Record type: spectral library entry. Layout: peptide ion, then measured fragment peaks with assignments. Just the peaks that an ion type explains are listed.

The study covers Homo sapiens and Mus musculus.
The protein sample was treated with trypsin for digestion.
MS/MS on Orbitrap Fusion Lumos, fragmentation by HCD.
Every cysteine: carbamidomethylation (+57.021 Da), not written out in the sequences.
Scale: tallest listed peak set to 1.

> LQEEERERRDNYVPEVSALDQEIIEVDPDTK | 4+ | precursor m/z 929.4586
213.087, 0.05 = int DP
215.139, 0.05 = int EI-CO
230.150, 0.03 = y2-H2O
243.134, 0.07 = int EI
244.092, 0.06 = int DQ
248.160, 0.28 = y2
258.108, 0.04 = int QE
314.135, 0.06 = int PDT
373.136, 0.07 = int DQE
442.229, 0.08 = y4-H2O
460.240, 0.83 = y4
486.220, 0.05 = int LDQE
575.267, 0.22 = y5
648.647, 0.05 = b15^3
648.980, 0.10 = b15^3 isotope
671.328, 0.10 = b10^2
674.336, 0.23 = y6
681.668, 0.06 = b16^3
710.680, 0.10 = b17^3
728.353, 0.09 = b11^2
734.358, 0.09 = b18^3
734.692, 0.16 = b18^3 isotope
803.379, 0.46 = y7
810.395, 0.35 = b20^3
810.729, 0.60 = b20^3 isotope
850.906, 0.05 = b13-NH3^2
853.081, 0.12 = b21^3
853.415, 0.32 = b21^3 isotope
859.417, 0.11 = b13^2
896.096, 0.45 = b22^3
896.430, 1.00 = b22^3 isotope
914.423, 0.03 = b7
916.462, 0.71 = y8
933.791, 0.14 = b23^3
934.124, 0.33 = b23^3 isotope
971.482, 0.06 = b24^3
972.468, 0.13 = b15^2
1014.497, 0.06 = b25^3
1014.833, 0.17 = b25^3 isotope
1021.997, 0.06 = b16^2
1029.545, 0.32 = y9
1056.511, 0.08 = b17-H2O^2
1057.009, 0.14 = b17-NH3^2
1085.862, 0.07 = b27^3
1086.198, 0.19 = b27^3 isotope
1092.522, 0.08 = b18-NH3^2
1101.033, 0.16 = b18^2
1101.534, 0.23 = b18^2 isotope
1157.574, 0.11 = b19^2
1158.585, 0.21 = y10
1206.581, 0.11 = b20-NH3^2
1215.090, 0.14 = b20^2
1215.590, 0.32 = b20^2 isotope
1269.625, 0.06 = y11-NH3
1270.620, 0.07 = y11-NH3 isotope
1279.116, 0.05 = b21^2
1286.647, 0.06 = y11
1335.133, 0.06 = b22-NH3^2
1335.629, 0.11 = b22-NH3^2 isotope
1343.638, 0.13 = b22^2
1344.141, 0.26 = b22^2 isotope
1401.676, 0.13 = y12
Confidence in the match: 98%

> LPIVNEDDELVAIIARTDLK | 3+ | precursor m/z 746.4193
147.113, 0.16 = y1
183.149, 0.49 = a2
185.165, 0.07 = int IV-CO
211.144, 0.56 = b2
213.160, 0.03 = int IV
242.187, 0.05 = y2-H2O
260.197, 0.69 = y2
310.213, 0.15 = int PIV
324.229, 0.24 = b3
375.224, 0.03 = y3
395.303, 0.08 = a4
423.297, 0.14 = b4
424.256, 0.03 = int PIVN
444.221, 0.03 = int ARTD
465.293, 0.06 = y8^2
500.812, 0.09 = y9^2
537.341, 0.05 = b5
550.346, 0.08 = y10^2
553.299, 0.04 = int PIVNE
632.373, 0.07 = y5
666.381, 0.04 = b6
671.404, 0.04 = y12^2
703.408, 0.23 = y6
708.724, 0.55 = y19^3
709.058, 0.90 = y19^3 isotope
728.923, 0.06 = y13^2
740.747, 0.04 = parent-NH3^3
781.408, 0.03 = b7
786.436, 0.11 = y14^2
816.494, 0.42 = y7
850.958, 0.12 = y15^2
851.459, 0.19 = y15^2 isotope
899.467, 0.07 = y16-NH3^2
907.979, 0.66 = y16^2
929.579, 0.31 = y8
949.002, 0.05 = y17-NH3^2
957.512, 0.75 = y17^2
958.014, 1.00 = y17^2 isotope
983.597, 0.04 = y9-NH3
989.528, 0.28 = b18^2
990.030, 0.40 = b18^2 isotope
1000.615, 0.60 = y9
1008.461, 0.04 = b9-NH3
1014.055, 0.36 = y18^2
1014.556, 0.53 = y18^2 isotope
1025.479, 0.37 = b9
1062.578, 0.12 = y19^2
1099.684, 0.20 = y10
1110.567, 0.03 = a10
1121.547, 0.03 = b10-NH3
1138.562, 0.27 = b10
1212.768, 0.06 = y11
1237.633, 0.05 = b11
1308.666, 0.07 = b12
1341.808, 0.03 = y12
Confidence in the match: 99%